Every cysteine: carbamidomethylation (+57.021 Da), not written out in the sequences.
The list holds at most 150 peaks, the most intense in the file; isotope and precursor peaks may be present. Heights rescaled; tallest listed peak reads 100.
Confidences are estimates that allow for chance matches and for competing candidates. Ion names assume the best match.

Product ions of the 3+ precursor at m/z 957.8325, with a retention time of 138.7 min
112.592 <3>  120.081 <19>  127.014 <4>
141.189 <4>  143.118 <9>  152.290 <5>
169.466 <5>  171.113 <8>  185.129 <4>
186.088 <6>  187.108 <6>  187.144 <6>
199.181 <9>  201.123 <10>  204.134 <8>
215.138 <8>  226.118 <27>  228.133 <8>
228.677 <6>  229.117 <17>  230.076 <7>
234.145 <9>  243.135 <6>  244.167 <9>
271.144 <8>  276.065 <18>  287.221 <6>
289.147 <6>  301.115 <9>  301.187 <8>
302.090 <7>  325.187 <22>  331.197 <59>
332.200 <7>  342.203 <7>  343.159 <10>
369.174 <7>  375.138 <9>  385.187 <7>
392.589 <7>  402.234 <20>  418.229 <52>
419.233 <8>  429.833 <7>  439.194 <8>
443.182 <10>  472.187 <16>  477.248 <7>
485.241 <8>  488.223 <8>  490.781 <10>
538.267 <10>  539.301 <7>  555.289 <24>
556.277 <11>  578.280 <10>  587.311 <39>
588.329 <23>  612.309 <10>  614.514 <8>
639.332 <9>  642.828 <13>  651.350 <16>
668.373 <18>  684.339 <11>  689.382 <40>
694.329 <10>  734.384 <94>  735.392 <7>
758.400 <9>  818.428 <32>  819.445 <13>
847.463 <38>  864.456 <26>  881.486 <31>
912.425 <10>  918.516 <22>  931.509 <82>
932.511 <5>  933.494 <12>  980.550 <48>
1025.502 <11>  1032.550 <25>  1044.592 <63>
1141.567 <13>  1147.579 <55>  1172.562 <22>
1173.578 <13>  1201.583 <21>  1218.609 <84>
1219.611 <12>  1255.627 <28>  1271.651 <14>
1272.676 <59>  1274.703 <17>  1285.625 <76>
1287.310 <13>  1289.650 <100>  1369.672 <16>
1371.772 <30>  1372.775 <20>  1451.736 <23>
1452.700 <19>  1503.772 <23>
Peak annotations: y2 +PK = 244.167, y3 +G = 301.187, y4 +T = 402.234, y6 +GQ = 587.311, y7 +F = 734.384, y8 +I = 847.463, y9 +A = 918.516, y10 +N = 1032.550, y11 +D = 1147.579, y12 +A = 1218.609, y13 +A = 1289.650, y15 +TI = 1503.772, b2 +AV = 171.113, b3 +G = 228.133, b7 = 555.289, b8 +L = 668.373, b10 +NV = 881.486, b11 +V = 980.550, b13 +CD = 1255.627, y12-NH3 = 1201.583, y13-H2O = 1271.651, b6-NH3 = 439.194, b7-NH3 = 538.267, b8-NH3 = 651.350, b10-NH3 = 864.456, b15-H2O = 1451.736, b15-NH3 = 1452.700, a2 = 143.118, IA internal = 185.129, NA internal = 186.088, LT-CO internal = 187.144, DL-CO internal = 201.123, LT internal = 215.138, DL internal = 229.117, DN internal = 230.076, CD internal = 276.065, ADN internal = 301.115, imm. F = 120.081, y7 iso1 = 735.392, y12 iso1 = 1219.611
Proposed peptides:
* AVGGGNVLNVVCDLTIAADNAIFGQTGPK 99%
Molecular formula: C124H203N35O41S | Mass error: +5.6 ppm | Explained intensity: 48% | Cleavages seen: 19 of 28 | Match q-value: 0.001 | From protein: 1,4-dihydroxy-2-naphthoyl-CoA synthase (menB, Q99V48) | Protein positions: 118-146 | Organism: Staphylococcus aureus | Neutral mass: 2870.476 Da | Peptide ends: one end was not made by the enzyme | Stretches of unproven order: A1-V2, G4-V7, N9-V10, C12-D13, T15-I16, G24-Q25, P28-K29

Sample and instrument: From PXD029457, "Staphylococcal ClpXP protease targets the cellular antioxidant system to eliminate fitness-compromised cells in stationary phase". Species sampled: Staphylococcus aureus. 100 µg protein reduced (DTT), alkylated (iodoacetamide), trypsin digested, C18 cleaned; 500 ng on 50 cm PepMap C18 nanoLC, 155 min gradient; Orbitrap Fusion Lumos DDA, HCD, MS1 120k, MS2 30k. Proteins were digested with trypsin. MS used: Orbitrap Fusion Lumos.